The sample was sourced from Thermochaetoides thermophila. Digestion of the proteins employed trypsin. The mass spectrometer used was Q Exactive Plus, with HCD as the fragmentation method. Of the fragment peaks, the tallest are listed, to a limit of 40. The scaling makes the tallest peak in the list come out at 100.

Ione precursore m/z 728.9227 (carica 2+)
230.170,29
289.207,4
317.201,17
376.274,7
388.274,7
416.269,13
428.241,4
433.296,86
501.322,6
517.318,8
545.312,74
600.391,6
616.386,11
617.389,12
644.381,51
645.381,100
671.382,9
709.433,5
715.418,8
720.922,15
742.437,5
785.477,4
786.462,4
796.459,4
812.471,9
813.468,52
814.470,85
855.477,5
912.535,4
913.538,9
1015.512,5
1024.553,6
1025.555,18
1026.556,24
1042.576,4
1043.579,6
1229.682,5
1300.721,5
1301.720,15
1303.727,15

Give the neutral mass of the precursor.
1455.831 Da [(m/z − 1.00728) × 2].

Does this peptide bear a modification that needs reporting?
Yes. Modification(s): a TMT 6/10/11-plex tag on the N-terminus, deamidation on N8 and a TMT 6/10/11-plex tag on K10.

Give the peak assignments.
{"y1": 376.274, "y2": 433.296, "y4": 645.381, "y6": 813.468, "y7": 912.535, "b1": 317.201, "b2": 416.269, "b3": 545.312, "b4": 644.381, "b6": 812.471, "b8": 1024.553, "a1": 289.207, "a2": 388.274, "a3": 517.318, "a4": 616.386, "tag ion": 230.170}

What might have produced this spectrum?
(+229.16)-SVEVPAPN(+0.98)GK(+229.16) 0.99

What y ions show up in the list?
y1, y2, y4, y6 and y7.

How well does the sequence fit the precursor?
The mass error is -2.1 ppm, as the calculated m/z is 728.9242.